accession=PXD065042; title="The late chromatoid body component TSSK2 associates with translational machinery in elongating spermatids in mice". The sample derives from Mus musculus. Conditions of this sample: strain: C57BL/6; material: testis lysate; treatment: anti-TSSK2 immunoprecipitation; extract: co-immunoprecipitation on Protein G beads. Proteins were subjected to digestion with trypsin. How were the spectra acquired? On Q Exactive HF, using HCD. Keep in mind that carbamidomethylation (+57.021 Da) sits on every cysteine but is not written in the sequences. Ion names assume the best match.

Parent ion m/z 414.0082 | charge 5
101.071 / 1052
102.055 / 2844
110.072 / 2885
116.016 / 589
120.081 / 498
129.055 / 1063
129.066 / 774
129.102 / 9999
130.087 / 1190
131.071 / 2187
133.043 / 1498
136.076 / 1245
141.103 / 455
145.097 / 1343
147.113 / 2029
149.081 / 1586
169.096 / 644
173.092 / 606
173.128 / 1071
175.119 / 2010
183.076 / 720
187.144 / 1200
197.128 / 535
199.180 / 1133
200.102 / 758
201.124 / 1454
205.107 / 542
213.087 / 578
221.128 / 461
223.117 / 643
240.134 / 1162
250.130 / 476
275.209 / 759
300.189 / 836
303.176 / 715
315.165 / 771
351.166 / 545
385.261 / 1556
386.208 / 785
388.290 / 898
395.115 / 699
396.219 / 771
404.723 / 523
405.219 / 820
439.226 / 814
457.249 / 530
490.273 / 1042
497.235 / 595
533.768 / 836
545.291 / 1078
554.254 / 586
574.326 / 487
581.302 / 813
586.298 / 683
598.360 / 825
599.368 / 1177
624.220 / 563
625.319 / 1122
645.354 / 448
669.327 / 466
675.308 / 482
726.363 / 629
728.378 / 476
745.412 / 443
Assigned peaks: 101.071 Imm-Q; 102.055 Imm-E; 110.072 Imm-H; 129.102 y1-18; 130.087 y1-17; 133.043 Imm-C(cam); 147.113 y1; 183.076 b2-17; 200.102 b2; 275.209 y2; 388.290 y3; 439.226 b4-18; 457.249 b4; 745.412 y6
Possible sequences: {"AQKEQPCNHDINNELKK": "highly likely, 90%"}
Molecular formula: C85H140N28O30S
Monoisotopic mass: 2065.0011 Da
Mass error: +1.7 ppm
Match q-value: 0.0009
Protein match: Inactive peptidyl-prolyl cis-trans isomerase FKBP6 (Fkbp6, Q91XW8)
Position in protein: 279-295
Order not fixed by the main ion series: A1-Q2, K3-E4, Q5-I11, N12-E14